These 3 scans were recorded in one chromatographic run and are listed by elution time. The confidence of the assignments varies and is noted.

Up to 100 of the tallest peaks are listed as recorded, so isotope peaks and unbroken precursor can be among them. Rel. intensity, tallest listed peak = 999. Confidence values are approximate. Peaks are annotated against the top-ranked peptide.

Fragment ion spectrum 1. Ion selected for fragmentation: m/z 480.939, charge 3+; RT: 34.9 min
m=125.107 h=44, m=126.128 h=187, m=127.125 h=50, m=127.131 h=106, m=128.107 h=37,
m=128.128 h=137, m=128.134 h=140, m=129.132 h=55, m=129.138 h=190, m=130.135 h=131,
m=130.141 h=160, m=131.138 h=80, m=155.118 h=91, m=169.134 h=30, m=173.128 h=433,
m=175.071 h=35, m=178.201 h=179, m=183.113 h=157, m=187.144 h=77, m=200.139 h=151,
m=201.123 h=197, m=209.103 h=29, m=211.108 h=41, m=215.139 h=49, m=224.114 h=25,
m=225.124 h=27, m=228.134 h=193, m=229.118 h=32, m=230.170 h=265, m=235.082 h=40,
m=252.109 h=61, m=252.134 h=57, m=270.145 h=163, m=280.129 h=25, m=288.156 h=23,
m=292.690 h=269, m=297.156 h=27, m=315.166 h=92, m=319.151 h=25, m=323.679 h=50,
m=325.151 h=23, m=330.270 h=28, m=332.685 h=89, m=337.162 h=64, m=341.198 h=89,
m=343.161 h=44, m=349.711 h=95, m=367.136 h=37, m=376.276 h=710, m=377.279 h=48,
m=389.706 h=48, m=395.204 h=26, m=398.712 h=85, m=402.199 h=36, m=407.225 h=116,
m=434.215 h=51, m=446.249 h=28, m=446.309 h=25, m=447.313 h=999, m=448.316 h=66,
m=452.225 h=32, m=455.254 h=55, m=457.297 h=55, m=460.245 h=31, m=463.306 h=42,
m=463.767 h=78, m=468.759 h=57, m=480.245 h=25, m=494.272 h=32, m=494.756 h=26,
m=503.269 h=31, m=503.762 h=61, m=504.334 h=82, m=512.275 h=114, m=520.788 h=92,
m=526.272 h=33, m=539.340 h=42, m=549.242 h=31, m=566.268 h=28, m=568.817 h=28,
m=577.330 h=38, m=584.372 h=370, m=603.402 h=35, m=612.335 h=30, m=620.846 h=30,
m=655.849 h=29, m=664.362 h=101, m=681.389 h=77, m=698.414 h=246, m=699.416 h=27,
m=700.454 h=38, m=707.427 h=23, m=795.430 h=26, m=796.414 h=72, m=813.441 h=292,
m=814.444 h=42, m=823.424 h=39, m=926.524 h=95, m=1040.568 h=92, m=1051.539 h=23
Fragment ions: 376.28 y1 +K[TMT6plex], 447.31 y2 +A, 584.37 y3 +H, 292.69 y3 2+, 698.41 y4 +N, 349.71 y4 2+, 813.44 y5 +D, 407.23 y5 2+, 926.52 y6 +L, 463.77 y6 2+, 1040.57 y7 +N, 520.79 y7 2+, 577.33 y8 2+ +L, 620.85 y9 2+ +S, 664.36 y10 2+ +S, 201.12 b2 +LS, 288.16 b3 +S, 681.39 y4-NH3, 341.20 y4-NH3 2+, 795.43 y5-H2O, 796.41 y5-NH3, 398.71 y5-NH3 2+, 455.25 y6-NH3 2+, 512.28 y7-NH3 2+, 568.82 y8-NH3 2+, 612.34 y9-NH3 2+, 655.85 y10-NH3 2+, 183.11 b2-H2O, 270.15 b3-H2O, 173.13 a2, 175.07 internal SS, 200.14 internal LN-CO, 209.10 internal HA, 224.11 internal NH-CO, 228.13 internal LN, 229.12 internal LD, 252.11 internal NH, 297.16 internal SLN-H2O, 315.17 internal SLN, 343.16 internal NLD, 367.14 internal DNH, 402.20 internal SSLN, 230.17 whole tag, 126.13 reporter, 127.13 reporter, 127.13 reporter, 128.13 reporter, 128.13 reporter, 129.13 reporter, 129.14 reporter, 130.14 reporter, 130.14 reporter, 131.14 reporter, 377.28 y1 iso1, 448.32 y2 iso1, 699.42 y4 iso1, 814.44 y5 iso1
Match: LSSLNLDNHAK[TMT6plex] (0.99)

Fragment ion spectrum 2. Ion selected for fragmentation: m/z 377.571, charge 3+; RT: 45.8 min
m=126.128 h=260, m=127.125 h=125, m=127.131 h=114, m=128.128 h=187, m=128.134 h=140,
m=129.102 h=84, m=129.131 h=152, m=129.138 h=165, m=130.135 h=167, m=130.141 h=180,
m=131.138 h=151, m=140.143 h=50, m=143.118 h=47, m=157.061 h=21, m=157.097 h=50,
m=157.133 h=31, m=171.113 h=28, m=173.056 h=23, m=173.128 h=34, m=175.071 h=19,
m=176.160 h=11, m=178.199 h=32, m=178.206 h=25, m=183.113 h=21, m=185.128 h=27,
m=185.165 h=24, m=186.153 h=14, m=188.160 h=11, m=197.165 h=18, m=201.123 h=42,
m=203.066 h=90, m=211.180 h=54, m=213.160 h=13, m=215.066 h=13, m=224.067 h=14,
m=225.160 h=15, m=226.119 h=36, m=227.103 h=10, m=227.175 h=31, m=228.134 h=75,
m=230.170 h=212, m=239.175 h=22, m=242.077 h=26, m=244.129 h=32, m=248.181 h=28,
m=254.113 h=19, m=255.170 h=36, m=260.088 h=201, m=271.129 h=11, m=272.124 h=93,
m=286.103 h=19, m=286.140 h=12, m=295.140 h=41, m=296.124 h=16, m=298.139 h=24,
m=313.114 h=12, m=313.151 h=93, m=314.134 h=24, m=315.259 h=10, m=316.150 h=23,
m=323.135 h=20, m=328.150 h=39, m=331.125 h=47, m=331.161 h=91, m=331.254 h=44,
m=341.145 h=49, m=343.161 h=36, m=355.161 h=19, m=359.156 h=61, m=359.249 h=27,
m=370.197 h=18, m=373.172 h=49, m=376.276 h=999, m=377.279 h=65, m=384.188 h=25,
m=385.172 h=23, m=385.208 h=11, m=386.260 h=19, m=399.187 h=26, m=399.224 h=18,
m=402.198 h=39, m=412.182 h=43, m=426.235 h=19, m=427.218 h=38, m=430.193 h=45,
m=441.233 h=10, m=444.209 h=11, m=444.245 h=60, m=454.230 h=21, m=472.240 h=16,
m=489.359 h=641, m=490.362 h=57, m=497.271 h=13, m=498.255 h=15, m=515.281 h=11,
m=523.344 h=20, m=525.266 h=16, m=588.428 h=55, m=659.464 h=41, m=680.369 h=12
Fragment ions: 489.36 y2 +LK[TMT6plex], 588.43 y3 +V, 659.46 y4 +A, 201.12 b2 +LS, 316.15 b3 +D, 373.17 b4 +G, 472.24 b5 +V, 359.25 y1-NH3, 183.11 b2-H2O, 298.14 b3-H2O, 355.16 b4-H2O, 454.23 b5-H2O, 525.27 b6-H2O, 173.13 a2, 444.25 a5, 228.13 internal GVA, 242.08 internal SDG-H2O, 260.09 internal SDG, 272.12 internal DGV, 343.16 internal DGVA, 359.16 internal SDGV, 230.17 whole tag, 126.13 reporter, 127.13 reporter, 127.13 reporter, 128.13 reporter, 128.13 reporter, 129.13 reporter, 129.14 reporter, 130.14 reporter, 130.14 reporter, 131.14 reporter, 490.36 y2 iso1
Match: LSDGVAVLK[TMT6plex] (0.99)

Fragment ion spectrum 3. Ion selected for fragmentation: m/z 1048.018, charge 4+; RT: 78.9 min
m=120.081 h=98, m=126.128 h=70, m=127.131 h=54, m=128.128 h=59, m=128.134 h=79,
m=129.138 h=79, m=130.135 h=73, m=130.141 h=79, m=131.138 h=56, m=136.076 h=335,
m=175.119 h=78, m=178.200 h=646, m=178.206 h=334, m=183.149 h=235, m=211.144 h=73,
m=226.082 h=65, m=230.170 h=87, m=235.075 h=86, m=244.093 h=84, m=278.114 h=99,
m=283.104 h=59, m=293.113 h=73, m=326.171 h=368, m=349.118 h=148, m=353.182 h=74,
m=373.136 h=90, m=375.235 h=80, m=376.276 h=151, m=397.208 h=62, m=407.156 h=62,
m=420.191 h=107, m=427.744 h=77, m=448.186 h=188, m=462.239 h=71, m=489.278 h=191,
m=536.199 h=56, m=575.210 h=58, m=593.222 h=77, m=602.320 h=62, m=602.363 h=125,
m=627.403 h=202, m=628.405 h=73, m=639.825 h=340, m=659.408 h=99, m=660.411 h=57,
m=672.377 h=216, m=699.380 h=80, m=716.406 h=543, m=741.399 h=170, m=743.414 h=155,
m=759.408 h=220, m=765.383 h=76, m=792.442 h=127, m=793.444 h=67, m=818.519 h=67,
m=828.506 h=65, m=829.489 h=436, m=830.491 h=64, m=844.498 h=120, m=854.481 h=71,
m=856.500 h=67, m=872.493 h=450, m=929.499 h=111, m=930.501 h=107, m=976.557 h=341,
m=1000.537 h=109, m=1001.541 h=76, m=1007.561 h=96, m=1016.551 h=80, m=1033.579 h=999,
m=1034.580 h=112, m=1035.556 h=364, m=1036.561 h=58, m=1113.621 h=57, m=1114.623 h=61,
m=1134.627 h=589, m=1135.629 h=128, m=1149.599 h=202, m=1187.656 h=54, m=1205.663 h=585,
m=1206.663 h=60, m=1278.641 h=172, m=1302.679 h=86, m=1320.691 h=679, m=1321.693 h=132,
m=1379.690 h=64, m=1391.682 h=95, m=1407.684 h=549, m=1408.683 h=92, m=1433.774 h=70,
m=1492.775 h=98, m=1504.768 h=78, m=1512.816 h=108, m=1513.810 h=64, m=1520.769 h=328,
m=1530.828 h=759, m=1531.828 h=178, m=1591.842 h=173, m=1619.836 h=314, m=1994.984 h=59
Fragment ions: 175.12 y1 +R, 375.24 y3 +SL, 489.28 y4 +N, 602.36 y5 +I, 716.41 y6 +N, 829.49 y7 +I, 976.56 y8 +F, 1033.58 y9 +G, 1134.63 y10 +T, 1205.66 y11 +A, 1320.69 y12 +D, 1433.77 y13 +I, 1530.83 y14 +P, 1994.98 y18, 1391.68 y25 2+, 672.38 b4, 759.41 b5 +S, 872.49 b6 +L, 1035.56 b7 +Y, 1149.60 b8 +N, 1278.64 b9 +E, 1407.68 b10 +E, 1520.77 b11 +L, 1619.84 b12 +V, 699.38 y6-NH3, 1016.55 y9-NH3, 1187.66 y11-H2O, 1302.68 y12-H2O, 1512.82 y14-H2O, 741.40 b5-H2O, 854.48 b6-H2O, 844.50 a6, 1007.56 a7, 1379.69 a10, 1492.78 a11, 1591.84 a12, 183.15 internal PI-CO, 211.14 internal PI, 226.08 internal NE-H2O, 235.08 internal SM[Oxidation], 244.09 internal NE, 278.11 internal YN, 293.11 internal YE, 326.17 internal PID, 349.12 internal SM[Oxidation]N, 373.14 internal NEE, 397.21 internal PIDA, 407.16 internal YNE, 448.19 internal VSM[Oxidation]N, 536.20 internal YNEE, 120.08 F immonium, 136.08 Y immonium, 230.17 whole tag, 126.13 reporter, 127.13 reporter, 128.13 reporter, 128.13 reporter, 129.14 reporter, 130.14 reporter, 130.14 reporter, 131.14 reporter, 830.49 y7 iso1, 1034.58 y9 iso1, 1036.56 b7 iso1, 1135.63 y10 iso1, 1206.66 y11 iso1, 1321.69 y12 iso1, 1408.68 b10 iso1, 1513.81 y14-H2O iso1, 1531.83 y14 iso1
Match: [TMT6plex]-ESP[Oxidation]LSLYNEELVSM[Oxidation]NVQGDYEPIDATGFININSLR (0.45)

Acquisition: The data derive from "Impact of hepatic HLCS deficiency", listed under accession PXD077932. The sample was taken from Mus musculus. The digest was prepared with trypsin. MS2 spectra: HCD, acquired on Orbitrap Fusion Lumos.